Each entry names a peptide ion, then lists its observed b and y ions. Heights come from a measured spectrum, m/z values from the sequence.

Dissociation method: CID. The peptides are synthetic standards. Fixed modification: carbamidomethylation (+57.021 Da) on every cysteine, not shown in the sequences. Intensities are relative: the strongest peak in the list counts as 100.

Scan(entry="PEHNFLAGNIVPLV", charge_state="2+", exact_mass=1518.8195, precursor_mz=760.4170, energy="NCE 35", Mz=[231.170,328.223,427.292,490.733,540.376,547.275,596.809,625.273,645.336,647.369,701.878,711.440,738.357,782.477,809.394,866.416,895.561,980.458,1093.542,1192.611], h=[1.0,44.0,6.0,1.0,1.0,5.0,8.0,4.0,9.0,3.0,47.0,5.0,8.0,2.0,7.0,2.0,1.0,3.0,10.0,100.0], ann=["y2","y3","y4","b9^2","y5","b10^2","b11^2","b5","b12^2","y12^2","b13^2","y7","b6","y8","b7","b8","y9","b9","b10","b11"])

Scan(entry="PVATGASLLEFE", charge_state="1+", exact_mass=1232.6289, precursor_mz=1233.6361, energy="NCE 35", Mz=[426.235,497.272,537.255,584.304,650.340,697.388,737.372,808.409,810.472,865.430,939.515,966.478,1037.515,1086.583,1136.583], h=[2.0,11.0,3.0,5.0,2.0,20.0,4.0,6.0,41.0,4.0,87.0,12.0,16.0,100.0,2.0], ann=["b5","b6","y4","b7","y5","b8","y6","y7","b9","y8","b10","y9","y10","b11","y11"])

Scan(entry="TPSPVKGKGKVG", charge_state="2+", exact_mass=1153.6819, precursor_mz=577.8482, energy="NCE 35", Mz=[175.108,199.108,286.140,305.682,334.192,360.224,383.193,386.756,398.240,426.751,435.282,478.798,482.261,488.319,490.798,527.324,540.332,545.341,610.356,667.377,673.436,772.504,795.472,852.494,869.557,956.589,980.589], h=[2.0,10.0,8.0,2.0,6.0,10.0,4.0,2.0,9.0,3.0,22.0,100.0,51.0,5.0,93.0,34.0,83.0,45.0,6.0,3.0,9.0,4.0,12.0,3.0,33.0,25.0,1.0], ann=["y2","b2","b3","b6^2","b7^2","y4","b4","y8^2","b8^2","b9^2","y9^2","y10^2","b5","y5","b10^2","y11^2","b11^2","y6","b6","b7","y7","y8","b8","b9","y9","y10","b10"])

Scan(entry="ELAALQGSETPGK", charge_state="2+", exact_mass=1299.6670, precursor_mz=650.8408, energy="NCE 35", Mz=[204.134,243.134,301.187,314.171,385.208,402.235,458.740,494.259,498.292,529.777,531.277,586.320,618.309,626.351,675.331,683.372,770.404,803.389,899.447,916.473,987.511,1000.495,1058.548,1154.569], h=[3.0,5.0,72.0,7.0,10.0,34.0,5.0,5.0,20.0,15.0,9.0,2.0,13.0,23.0,100.0,5.0,4.0,84.0,19.0,50.0,24.0,58.0,22.0,2.0], ann=["y2","b2","y3","b3","b4","y4","y9^2","y10^2","b5","y11^2","y5","y12^2","y6","b6","y7","b7","b8","y8","b9","y9","y10","b10","y11","b12"])

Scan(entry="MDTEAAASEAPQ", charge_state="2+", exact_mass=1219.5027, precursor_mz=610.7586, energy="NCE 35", Mz=[244.129,315.166,348.122,444.209,477.165,531.241,548.202,602.278,619.239,673.315,690.276,744.352,777.308,873.395,906.351,974.443,977.388,1074.441], h=[21.0,13.0,2.0,4.0,5.0,97.0,8.0,43.0,11.0,12.0,100.0,7.0,9.0,2.0,18.0,1.0,22.0,10.0], ann=["y2","y3","b3","y4","b4","y5","b5","y6","b6","y7","b7","y8","b8","y9","b9","y10","b10","b11"])